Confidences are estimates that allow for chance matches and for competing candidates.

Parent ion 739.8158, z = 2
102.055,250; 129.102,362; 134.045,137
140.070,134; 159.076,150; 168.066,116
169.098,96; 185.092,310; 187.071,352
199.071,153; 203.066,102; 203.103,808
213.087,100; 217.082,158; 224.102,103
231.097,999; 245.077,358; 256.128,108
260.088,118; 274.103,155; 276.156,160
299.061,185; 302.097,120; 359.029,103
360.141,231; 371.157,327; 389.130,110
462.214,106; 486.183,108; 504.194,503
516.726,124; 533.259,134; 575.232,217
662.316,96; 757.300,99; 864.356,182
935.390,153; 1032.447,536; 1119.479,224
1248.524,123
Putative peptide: TEESPASDEAGEKE
ID confidence: 0.99
Mods: none; Molecular formula: C58H91N15O30; Calculated mass: 1477.6056 Da; Explained intensity: 72%; Source protein: Non-histone chromosomal protein HMG-14 (HMGN1, P05114); Residues: 83-96; Measured neutral mass: 1477.617 Da; Stretches of unproven order: T1-E2, S7-E9, G11-E12, K13-E14
Fragment annotation: 102.055 imm E; 159.076 internal AS; 169.098 internal PA; 185.092 internal SP; 187.071 internal GE; 199.071 internal ES-H2O; 203.066 internal SD; 203.103 a2; 213.087 b2-H2O; 217.082 internal ES; 231.097 b2; 245.077 internal DE; 256.128 internal SPA; 274.103 internal ASD; 276.156 y2; 360.141 b3; 371.157 internal PASD; 462.214 y4; 516.726 y10++; 533.259 y5; 864.356 y8; 935.390 y9; 1032.447 y10; 1119.479 y11; 1248.524 y12

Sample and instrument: Source species: Homo sapiens. Experimental condition: material: breast tumour tissue (FFPE) spiked with super-SILAC mix. These are HCD spectra.